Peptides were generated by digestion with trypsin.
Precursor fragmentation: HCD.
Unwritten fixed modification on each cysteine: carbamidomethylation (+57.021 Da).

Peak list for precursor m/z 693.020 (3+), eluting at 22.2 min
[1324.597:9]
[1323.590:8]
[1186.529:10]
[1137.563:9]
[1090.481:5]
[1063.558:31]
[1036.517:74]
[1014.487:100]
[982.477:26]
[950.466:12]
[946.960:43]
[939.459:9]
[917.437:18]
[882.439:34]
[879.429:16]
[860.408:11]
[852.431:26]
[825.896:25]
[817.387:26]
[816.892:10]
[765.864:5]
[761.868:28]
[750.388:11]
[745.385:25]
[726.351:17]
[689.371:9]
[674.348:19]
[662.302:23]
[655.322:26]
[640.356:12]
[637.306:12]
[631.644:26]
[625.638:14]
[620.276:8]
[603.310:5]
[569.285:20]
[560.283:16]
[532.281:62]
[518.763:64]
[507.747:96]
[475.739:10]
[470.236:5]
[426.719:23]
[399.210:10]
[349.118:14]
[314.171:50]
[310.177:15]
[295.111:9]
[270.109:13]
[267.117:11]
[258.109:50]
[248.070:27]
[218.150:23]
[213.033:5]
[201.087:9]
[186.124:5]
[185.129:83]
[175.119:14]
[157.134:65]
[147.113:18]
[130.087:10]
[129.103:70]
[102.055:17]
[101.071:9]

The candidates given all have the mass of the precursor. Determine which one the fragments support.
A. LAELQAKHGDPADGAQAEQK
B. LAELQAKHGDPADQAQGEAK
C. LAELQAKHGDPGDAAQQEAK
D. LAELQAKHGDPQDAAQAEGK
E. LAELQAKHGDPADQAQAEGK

LAELQAKHGDPGDAAQQEAK, listed as C.

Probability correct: 90%
Explained peaks: immonium Q 101.071 | immonium E 102.055 | y1-H2O 129.103 | y1-NH3 130.087 | y1 147.113 | a2 157.134 | b2 185.129 | internal AE 201.087 | y2 218.150 | internal QE 258.109 | internal GDP 270.109 | b3 314.171 | y10++ 507.747 | b10++ 532.281 | y5 603.310 | y18+++ 631.644 | y19+++ 655.322 | y13++ 662.302 | y6 674.348 | y14++ 726.351 | y7 745.385 | y15++ 761.868 | y16-H2O++ 816.892 | y16-NH3++ 817.387 | y16++ 825.896 | y8 860.408 | y17++ 882.439 | y9 917.437 | y18++ 946.960 | y19++ 982.477 | y10 1014.487 | b10 1063.558 | y12 1186.529 | y13 1323.590 | y13 iso1 1324.597